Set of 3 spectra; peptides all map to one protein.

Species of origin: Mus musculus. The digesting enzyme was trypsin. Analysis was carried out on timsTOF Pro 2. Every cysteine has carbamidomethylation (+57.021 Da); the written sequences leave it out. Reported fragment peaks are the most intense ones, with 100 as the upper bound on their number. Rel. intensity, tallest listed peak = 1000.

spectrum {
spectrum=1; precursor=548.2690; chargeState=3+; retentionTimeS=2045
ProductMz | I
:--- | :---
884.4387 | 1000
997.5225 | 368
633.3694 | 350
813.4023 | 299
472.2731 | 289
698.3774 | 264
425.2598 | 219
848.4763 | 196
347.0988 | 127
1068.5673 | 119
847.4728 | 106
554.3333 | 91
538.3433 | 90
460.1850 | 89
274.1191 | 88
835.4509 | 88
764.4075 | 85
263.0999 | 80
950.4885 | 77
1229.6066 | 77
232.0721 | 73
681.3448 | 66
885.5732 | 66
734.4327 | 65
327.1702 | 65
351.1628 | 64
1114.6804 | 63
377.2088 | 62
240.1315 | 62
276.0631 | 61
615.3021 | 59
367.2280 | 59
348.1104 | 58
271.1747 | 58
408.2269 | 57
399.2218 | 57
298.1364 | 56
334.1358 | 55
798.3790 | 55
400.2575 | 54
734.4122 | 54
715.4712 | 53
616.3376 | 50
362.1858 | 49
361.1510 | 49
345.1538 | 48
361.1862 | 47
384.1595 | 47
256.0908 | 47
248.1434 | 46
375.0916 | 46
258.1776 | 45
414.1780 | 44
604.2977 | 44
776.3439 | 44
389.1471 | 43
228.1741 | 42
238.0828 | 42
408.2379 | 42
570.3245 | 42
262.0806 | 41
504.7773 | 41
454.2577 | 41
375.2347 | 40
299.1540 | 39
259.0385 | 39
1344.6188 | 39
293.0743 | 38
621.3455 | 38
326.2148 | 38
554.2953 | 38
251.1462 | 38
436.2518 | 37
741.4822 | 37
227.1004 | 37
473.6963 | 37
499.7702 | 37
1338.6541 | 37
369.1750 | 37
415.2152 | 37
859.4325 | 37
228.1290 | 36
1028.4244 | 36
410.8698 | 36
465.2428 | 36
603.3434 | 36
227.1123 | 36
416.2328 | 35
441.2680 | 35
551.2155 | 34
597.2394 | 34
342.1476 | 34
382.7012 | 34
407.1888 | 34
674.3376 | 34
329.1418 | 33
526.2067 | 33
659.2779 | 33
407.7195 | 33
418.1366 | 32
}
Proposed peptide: SVLDCAIADCLHLR 99%
Peak assignments: y2-NH3 271.17, int(DCA) 347.10, int(LDC) 389.15, y3-NH3 408.24, b4 415.22, y3 425.26, int(LDCA) 460.19, int(DCLH) 526.21, y4 538.34, y5-NH3 681.34, y5 698.38, y6 813.40, y7 884.44, y8 997.52, y9 1068.57

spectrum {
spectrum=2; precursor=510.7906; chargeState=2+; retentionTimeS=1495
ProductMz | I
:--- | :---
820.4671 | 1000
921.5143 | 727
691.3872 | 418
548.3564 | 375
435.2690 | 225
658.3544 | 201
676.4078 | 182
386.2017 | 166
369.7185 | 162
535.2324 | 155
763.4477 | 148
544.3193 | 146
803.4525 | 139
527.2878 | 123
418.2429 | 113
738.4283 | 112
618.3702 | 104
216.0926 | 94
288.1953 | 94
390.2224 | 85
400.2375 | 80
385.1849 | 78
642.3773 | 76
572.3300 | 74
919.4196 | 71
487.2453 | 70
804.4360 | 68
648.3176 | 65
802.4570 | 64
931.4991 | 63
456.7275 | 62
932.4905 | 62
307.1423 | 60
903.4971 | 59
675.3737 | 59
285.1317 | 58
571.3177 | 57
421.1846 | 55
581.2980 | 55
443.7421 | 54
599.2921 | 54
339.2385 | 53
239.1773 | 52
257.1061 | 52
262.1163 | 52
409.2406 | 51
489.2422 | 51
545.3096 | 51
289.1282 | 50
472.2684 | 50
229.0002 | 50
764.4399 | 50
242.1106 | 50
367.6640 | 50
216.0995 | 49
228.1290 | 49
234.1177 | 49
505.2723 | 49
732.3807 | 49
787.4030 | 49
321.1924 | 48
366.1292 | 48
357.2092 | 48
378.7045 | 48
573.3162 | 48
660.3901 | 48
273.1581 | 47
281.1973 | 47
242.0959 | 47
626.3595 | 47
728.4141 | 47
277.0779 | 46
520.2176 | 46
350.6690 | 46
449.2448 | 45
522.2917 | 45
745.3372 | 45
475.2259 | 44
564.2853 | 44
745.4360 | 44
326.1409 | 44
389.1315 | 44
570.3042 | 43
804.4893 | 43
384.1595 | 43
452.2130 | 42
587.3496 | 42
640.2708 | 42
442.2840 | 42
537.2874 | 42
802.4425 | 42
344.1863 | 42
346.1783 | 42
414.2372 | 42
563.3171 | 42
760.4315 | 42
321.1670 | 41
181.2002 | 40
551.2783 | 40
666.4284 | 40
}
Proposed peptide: VTGSQLFLR 99%
Peak assignments: int(GSQL) 386.20, y3-NH3 418.24, y3 435.27, y4 548.36, y5 676.41, y6-H2O 745.44, y6 763.45, y7-H2O 802.46, y7-NH3 803.45, y7 820.47, y8-H2O 903.50, y8 921.51

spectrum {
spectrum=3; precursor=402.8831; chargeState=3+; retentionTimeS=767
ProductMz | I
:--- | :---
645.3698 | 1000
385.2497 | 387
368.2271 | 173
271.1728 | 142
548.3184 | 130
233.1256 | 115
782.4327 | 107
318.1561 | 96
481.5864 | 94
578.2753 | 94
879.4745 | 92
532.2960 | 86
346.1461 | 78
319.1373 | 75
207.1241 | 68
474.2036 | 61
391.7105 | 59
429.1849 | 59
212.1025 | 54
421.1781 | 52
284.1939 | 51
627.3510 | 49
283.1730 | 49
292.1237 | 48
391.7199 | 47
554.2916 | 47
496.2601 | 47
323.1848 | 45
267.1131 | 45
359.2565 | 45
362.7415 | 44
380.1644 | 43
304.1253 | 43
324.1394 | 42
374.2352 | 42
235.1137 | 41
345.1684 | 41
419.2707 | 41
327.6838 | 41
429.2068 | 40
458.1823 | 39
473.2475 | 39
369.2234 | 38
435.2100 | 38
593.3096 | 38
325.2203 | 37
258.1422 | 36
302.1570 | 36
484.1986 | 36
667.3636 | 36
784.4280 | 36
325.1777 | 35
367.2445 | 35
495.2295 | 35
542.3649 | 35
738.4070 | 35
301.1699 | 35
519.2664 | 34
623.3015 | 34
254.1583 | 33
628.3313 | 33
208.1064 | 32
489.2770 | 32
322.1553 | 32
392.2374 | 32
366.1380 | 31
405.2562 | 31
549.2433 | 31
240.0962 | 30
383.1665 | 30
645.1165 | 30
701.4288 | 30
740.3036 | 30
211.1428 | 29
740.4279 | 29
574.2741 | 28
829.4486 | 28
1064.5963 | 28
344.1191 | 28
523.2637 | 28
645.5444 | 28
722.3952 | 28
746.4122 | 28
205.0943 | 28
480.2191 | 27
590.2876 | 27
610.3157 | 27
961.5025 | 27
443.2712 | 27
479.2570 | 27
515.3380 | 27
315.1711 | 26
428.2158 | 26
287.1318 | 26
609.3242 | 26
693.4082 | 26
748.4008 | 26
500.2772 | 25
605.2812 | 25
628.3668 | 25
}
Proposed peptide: AQQPHPYPLR 99%
Peak assignments: y2-NH3 271.17, y5++ 323.18, y3-H2O 367.24, y3-NH3 368.23, y3 385.25, y6++ 391.72, y4 548.32, y5 645.37, y6 782.43, y7 879.47

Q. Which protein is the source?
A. Integrin alpha-D (Itgad, Q3V0T4).

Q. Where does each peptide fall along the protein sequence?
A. VTGSQLFLR (580-588), AQQPHPYPLR (840-849), SVLDCAIADCLHLR (1020-1033).

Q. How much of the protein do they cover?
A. Residue count: 33 covered of 1168 total (3%).